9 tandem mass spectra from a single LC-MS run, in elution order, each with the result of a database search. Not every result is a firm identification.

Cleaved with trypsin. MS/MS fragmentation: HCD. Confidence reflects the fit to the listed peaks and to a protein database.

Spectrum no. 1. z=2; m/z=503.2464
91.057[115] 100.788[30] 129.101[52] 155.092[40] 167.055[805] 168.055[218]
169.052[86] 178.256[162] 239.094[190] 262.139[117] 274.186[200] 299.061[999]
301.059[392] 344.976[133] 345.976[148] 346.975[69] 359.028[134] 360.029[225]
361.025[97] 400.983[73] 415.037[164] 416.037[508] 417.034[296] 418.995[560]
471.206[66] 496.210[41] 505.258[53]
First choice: KQDEDKDK (about even, 40%)
Observed mass: 1004.478 Da
Fragment annotation: y1-H2O at 129.101; y2 at 262.139; y4 at 505.258

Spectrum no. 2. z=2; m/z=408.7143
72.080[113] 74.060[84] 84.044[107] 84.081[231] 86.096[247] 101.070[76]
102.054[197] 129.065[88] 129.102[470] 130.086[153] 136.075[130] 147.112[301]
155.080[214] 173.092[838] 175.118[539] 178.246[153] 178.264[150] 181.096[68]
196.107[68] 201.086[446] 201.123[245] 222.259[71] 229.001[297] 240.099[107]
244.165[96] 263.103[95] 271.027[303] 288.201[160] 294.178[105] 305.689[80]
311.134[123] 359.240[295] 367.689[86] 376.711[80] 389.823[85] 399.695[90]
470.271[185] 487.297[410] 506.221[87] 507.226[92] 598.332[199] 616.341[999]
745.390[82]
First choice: AEEQAIR (highly likely, 95%)
Chemical formula: C33H57N11O13; Share of listed intensity explained: 53%; Observed mass: 815.414 Da
Fragment annotation: imm(E-H2O) at 84.044; imm(L/I) at 86.096; imm(Q) at 101.070; imm(E) at 102.054; a2 at 173.092; y1 at 175.118; b2 at 201.086; y2 at 288.201; y3 at 359.240; y4-NH3 at 470.271; y4 at 487.297; y5-H2O at 598.332; y5 at 616.341; y6 at 745.390

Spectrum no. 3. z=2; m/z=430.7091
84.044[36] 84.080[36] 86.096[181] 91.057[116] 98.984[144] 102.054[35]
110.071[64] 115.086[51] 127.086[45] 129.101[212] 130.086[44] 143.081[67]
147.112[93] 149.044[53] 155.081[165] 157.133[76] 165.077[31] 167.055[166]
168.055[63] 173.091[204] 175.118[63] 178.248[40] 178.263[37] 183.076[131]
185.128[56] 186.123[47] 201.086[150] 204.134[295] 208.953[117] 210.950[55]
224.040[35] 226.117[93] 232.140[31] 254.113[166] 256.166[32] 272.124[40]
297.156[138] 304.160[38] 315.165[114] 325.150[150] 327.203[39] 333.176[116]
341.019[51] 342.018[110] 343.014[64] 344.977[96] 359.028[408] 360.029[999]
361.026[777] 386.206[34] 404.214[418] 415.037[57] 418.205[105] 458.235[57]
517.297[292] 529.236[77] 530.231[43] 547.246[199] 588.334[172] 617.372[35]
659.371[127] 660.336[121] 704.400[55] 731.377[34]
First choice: EALENER (highly likely, 90%)
Chemical formula: C34H57N11O15; Share of listed intensity explained: 17%; Observed mass: 859.404 Da
Fragment annotation: imm(E-H2O) at 84.044; imm(L/I) at 86.096; a1 at 102.054; a2 at 173.091; y1 at 175.118; b2-H2O at 183.076; b2 at 201.086; y2 at 304.160; y3 at 418.205; y4-H2O at 529.236; y4 at 547.246; y5 at 660.336; y6 at 731.377
Probable co-eluting peptide: EAAAIAEGK, 2+, precursor 430.23. Ions: y1 at 147.112; y2 at 204.134; b3 at 272.124; y3 at 333.176; y4 at 404.214; y5 at 517.297; y6 at 588.334; y7 at 659.371

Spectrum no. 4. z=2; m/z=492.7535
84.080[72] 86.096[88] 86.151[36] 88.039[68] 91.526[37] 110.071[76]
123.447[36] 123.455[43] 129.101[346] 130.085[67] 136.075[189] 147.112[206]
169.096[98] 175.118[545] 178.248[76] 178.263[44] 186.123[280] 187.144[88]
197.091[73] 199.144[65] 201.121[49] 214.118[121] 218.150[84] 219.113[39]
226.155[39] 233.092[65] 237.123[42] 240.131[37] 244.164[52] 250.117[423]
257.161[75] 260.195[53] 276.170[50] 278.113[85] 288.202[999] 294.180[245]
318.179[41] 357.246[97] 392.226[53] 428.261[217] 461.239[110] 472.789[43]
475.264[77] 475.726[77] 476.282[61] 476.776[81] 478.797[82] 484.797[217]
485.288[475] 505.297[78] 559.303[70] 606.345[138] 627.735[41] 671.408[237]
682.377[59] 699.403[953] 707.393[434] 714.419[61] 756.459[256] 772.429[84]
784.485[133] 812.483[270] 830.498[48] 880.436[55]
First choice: NYTTTGSIK (more likely than not, 80%)
Observed mass: 983.492 Da
Fragment annotation: imm(K-NH3) at 84.080; imm(L/I) at 86.096; y1-H2O at 129.101; y1-NH3 at 130.085; imm(Y) at 136.075; y1 at 147.112; a2 at 250.117; y2 at 260.195; b2 at 278.113; y5 at 505.297; y6 at 606.345; y7 at 707.393

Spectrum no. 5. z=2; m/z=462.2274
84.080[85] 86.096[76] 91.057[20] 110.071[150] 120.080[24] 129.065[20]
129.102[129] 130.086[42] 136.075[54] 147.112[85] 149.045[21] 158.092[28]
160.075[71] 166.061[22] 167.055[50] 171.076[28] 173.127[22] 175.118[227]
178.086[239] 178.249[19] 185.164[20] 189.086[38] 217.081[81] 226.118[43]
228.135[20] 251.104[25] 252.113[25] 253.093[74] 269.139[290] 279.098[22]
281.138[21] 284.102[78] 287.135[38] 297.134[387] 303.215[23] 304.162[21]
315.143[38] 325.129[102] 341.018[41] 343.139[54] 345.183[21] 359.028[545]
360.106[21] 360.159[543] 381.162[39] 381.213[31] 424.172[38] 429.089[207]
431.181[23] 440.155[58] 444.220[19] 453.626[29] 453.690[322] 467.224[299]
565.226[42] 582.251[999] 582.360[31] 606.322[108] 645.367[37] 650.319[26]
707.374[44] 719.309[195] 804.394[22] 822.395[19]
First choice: TDTPQFSK (more likely than not, 80%)
Observed mass: 922.440 Da
Fragment annotation: imm(K-NH3) at 84.080; imm(F) at 120.080; y1-H2O at 129.102; y1-NH3 at 130.086; y1 at 147.112; a2 at 189.086; b2 at 217.081; y6-H2O^2 at 345.183; y3 at 381.213; y5 at 606.322; y6 at 707.374; y7 at 822.395

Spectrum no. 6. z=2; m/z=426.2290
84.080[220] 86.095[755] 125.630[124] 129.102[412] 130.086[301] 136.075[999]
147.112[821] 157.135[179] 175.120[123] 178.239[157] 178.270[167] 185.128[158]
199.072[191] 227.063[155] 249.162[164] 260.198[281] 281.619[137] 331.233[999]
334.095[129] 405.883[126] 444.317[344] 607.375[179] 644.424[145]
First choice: EDYIALK (highly likely, 95%)
Chemical formula: C39H62N8O13; Share of listed intensity explained: 80%; Observed mass: 850.443 Da
Fragment annotation: imm(K-NH3) at 84.080; imm(L/I) at 86.095; y1-H2O at 129.102; y1-NH3 at 130.086; imm(Y) at 136.075; y1 at 147.112; internal IA-CO at 157.135; internal IA at 185.128; b2-H2O at 227.063; y2 at 260.198; y3 at 331.233; y4 at 444.317; y5 at 607.375

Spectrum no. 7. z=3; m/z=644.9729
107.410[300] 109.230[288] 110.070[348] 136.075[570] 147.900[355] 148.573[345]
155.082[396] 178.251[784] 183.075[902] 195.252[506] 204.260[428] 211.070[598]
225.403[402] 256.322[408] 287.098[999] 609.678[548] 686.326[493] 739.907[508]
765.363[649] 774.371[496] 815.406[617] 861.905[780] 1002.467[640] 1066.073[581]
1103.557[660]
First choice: DGNVGTGSAATTFHNLENK (about even, 60%)
Observed mass: 1931.897 Da
Fragment annotation: imm(H) at 110.070; b3 at 287.098; y13-H2O^2 at 686.326; y15-H2O^2 at 765.363; y15^2 at 774.371; y16-NH3^2 at 815.406; y9 at 1103.557

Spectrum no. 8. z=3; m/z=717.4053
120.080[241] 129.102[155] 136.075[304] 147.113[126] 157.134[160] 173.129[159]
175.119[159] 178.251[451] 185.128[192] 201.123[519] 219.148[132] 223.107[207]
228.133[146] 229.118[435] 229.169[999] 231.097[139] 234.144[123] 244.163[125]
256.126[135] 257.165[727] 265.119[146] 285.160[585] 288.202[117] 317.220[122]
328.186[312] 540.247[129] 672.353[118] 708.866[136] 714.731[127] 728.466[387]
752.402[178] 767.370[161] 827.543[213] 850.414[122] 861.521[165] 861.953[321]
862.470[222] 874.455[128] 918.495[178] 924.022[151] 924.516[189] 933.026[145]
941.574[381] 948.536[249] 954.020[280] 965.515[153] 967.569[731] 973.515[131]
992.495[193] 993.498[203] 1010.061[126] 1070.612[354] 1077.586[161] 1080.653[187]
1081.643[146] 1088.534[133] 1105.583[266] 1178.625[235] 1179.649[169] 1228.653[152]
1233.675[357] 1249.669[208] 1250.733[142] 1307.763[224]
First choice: no confident match
Observed mass: 2149.194 Da

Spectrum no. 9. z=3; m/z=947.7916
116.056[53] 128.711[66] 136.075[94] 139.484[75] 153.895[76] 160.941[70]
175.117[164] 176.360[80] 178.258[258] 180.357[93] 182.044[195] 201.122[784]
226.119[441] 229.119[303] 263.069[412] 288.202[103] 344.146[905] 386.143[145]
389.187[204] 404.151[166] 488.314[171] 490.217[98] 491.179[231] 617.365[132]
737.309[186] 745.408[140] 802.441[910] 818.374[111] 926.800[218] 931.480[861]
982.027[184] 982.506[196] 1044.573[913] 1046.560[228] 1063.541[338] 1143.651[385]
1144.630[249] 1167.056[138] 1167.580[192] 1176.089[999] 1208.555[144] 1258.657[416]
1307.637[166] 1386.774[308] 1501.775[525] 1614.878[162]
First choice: not identified
Observed mass: 2840.353 Da